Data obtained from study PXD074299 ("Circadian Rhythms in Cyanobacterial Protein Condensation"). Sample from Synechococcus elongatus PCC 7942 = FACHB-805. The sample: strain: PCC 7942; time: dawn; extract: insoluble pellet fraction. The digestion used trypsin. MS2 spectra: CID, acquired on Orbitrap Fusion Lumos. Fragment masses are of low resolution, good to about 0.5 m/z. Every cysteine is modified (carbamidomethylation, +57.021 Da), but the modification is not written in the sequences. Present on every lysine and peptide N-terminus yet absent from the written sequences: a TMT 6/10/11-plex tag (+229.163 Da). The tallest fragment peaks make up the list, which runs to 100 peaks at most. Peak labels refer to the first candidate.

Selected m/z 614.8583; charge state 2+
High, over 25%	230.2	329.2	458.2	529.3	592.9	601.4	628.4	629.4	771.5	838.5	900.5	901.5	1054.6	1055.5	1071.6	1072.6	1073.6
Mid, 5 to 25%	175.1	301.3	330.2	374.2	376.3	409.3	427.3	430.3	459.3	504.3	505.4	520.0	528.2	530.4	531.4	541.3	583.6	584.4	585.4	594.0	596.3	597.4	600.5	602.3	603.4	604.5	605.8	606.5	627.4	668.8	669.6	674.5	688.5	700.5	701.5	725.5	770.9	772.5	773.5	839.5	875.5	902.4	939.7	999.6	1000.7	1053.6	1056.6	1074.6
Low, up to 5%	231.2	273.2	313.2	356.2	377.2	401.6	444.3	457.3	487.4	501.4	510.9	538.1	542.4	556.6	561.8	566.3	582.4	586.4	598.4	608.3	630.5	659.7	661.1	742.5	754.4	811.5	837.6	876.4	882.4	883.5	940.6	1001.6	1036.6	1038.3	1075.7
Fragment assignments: 175.1 [y1], 273.2 [y2-17], 301.3 [a1], 329.2 [b1], 374.2 [y3-17], 430.3 [a2], 458.2 [b2], 459.3 [b2 M+1], 501.4 [a3], 504.3 [y4], 505.4 [y4 M+1], 529.3 [b3], 530.4 [b3 M+1], 601.4 [y5], 602.3 [y5 M+1], 605.8 [parent-18^2+], 628.4 [b4], 629.4 [b4 M+1], 700.5 [y6], 701.5 [y6 M+1], 725.5 [b5], 754.4 [y7-17], 771.5 [y7], 772.5 [y7 M+1], 838.5 [b6], 839.5 [b6 M+1], 882.4 [y8-18], 900.5 [y8], 901.5 [y8 M+1], 939.7 [b7], 940.6 [b7 M+1], 1036.6 [b8-18], 1054.6 [b8], 1055.5 [b8 M+1]
Peptide matches:
* VEAVPITDR [99%]
Modifications: only the fixed ones
Monoisotopic mass: 1227.7026 Da
Error: -0.4 ppm
Explained intensity: 59%
Protein match: Glutathione synthetase (gshB, O32463)
Protein positions: 249-257
Precursor neutral mass: 1227.702 Da
Residues whose order the peaks leave open: none